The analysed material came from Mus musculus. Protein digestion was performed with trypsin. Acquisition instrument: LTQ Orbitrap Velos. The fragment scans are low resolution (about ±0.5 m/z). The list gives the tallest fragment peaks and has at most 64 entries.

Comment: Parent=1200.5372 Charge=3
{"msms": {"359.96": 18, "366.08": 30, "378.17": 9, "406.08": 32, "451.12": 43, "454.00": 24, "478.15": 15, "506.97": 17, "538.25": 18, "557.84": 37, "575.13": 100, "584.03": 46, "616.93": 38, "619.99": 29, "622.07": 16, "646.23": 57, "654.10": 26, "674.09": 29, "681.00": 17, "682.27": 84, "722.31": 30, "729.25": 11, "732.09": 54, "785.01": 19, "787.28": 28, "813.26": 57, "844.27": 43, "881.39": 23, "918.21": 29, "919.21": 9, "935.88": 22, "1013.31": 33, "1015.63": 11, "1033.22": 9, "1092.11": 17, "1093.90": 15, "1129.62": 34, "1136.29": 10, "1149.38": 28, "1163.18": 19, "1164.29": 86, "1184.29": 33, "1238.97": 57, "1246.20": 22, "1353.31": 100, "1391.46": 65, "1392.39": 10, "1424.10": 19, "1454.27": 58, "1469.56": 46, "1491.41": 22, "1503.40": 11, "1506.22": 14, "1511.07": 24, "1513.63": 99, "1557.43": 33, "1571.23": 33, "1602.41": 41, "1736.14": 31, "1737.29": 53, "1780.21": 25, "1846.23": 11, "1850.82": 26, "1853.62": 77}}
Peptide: C(cam)SLQAGPGQNPESQGGPAPEMDNLMDMLVNTQGR, 90%
PTMs: carbamidomethylation on C1
Precursor error: -0.3 ppm
Backbone bonds with an ion: 10 of 33
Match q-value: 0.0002
Protein match: Purkinje cell protein 2 (Pcp2, P12660)
Protein positions: 27-60
Organism: Mus musculus
Measured neutral mass: 3598.590 Da
Ion assignments:
ion	m/z
y3	359.96
y5	575.13
y6	674.09
y7	787.28
y8	918.21
y9	1033.22
y10	1164.29
y12	1391.46
b6	616.93
b10	1013.31
b10 2+	506.97
b29 2+	1513.63
b14 or b28-H2O 2+	1454.27
y8 isotope	919.21
y12 isotope	1392.39